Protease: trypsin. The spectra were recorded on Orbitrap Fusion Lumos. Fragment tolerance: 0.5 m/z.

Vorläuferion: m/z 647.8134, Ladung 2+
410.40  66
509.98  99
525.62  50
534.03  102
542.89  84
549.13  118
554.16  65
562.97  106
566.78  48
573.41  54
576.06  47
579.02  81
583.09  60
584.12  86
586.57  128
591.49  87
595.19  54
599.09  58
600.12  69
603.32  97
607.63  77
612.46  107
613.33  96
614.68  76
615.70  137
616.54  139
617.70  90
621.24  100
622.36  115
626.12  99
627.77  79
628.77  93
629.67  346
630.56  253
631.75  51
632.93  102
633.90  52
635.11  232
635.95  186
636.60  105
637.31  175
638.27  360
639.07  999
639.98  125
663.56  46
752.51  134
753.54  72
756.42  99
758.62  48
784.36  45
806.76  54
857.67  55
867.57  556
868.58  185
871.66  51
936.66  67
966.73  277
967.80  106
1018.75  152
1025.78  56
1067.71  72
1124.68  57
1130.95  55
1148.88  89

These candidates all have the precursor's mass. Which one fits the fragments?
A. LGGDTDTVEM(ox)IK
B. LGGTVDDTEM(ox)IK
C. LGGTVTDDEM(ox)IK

B
b and y ions matched: 7 for A, 11 for B and 8 for C.

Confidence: near certain, 99%
Ions assigned: precursor-H2O²⁺ = 639.07, y7 = 867.57, y8 = 966.73, y7 13C = 868.58, y5 = 637.31, y6 = 752.51, y10²⁺ = 562.97, y8 13C = 967.80, y11²⁺ = 591.49, y9 = 1067.71, y6 13C = 753.54, b5-H2O = 410.40, y10 = 1124.68